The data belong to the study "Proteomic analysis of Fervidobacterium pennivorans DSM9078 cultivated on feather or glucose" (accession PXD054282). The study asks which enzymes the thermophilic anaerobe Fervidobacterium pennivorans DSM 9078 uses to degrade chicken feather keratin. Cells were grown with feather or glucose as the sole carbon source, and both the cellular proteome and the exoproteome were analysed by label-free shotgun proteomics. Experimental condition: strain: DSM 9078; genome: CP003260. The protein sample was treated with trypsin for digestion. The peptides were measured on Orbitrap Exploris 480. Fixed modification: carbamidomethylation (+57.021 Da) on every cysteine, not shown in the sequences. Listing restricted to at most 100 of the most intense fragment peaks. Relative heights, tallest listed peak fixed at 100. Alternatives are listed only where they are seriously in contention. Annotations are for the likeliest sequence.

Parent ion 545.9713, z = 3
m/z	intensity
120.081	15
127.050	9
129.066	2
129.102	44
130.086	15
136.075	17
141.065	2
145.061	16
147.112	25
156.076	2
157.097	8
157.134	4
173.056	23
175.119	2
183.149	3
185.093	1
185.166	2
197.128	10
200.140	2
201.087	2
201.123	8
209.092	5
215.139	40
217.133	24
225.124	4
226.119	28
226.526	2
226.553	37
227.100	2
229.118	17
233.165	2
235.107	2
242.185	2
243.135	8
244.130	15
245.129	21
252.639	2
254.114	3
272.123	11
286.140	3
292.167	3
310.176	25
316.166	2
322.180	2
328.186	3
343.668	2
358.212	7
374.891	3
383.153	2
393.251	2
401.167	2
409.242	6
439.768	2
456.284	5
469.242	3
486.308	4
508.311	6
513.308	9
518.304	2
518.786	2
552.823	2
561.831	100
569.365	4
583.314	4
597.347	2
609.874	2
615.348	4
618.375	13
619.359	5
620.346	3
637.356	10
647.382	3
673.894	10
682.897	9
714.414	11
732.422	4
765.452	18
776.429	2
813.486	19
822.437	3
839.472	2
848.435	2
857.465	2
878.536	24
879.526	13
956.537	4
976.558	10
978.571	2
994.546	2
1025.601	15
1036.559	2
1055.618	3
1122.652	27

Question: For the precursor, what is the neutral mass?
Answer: 1634.892 Da [(m/z − 1.00728) × 3].

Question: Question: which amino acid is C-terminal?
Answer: Lysine [K].

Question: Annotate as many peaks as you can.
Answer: 147.112 -> y1, 310.176 -> y2, 409.242 -> y3, 508.311 -> y4, 637.356 -> y5, 765.452 -> y6, 878.536 -> y7, 439.768 -> y7++, 1025.601 -> y8, 513.308 -> y8++, 1122.652 -> y9, 561.831 -> y9++, 618.375 -> y10++, 682.897 -> y11++, 732.422 -> y12++, 173.056 -> b2, 272.123 -> b3, 401.167 -> b4, 129.102 -> y1-H2O, 130.086 -> y1-NH3, 292.167 -> y2-H2O, 552.823 -> y9-H2O++, 673.894 -> y11-H2O++, 254.114 -> b3-H2O, 383.153 -> b4-H2O, 145.061 -> a2, 244.130 -> a3, 157.097 -> internal GV, 201.123 -> internal VQ[Deamidated]-CO, 215.139 -> internal Q[Deamidated]L-CO, 217.133 -> internal PF-CO, 229.118 -> internal VQ[Deamidated], 242.185 -> internal LK, 243.135 -> internal Q[Deamidated]L, 245.129 -> internal PF, 286.140 -> internal GVQ[Deamidated], 328.186 -> internal EVV, 358.212 -> internal LPF, 456.284 -> internal KEVV, 486.308 -> internal PFLK, 615.348 -> internal PFLKE, 714.414 -> internal PFLKEV, 120.081 -> immonium F, 136.075 -> immonium Y

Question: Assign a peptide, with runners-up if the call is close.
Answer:
1) DGVQ[Deamidated]LPFLKEVVYK	high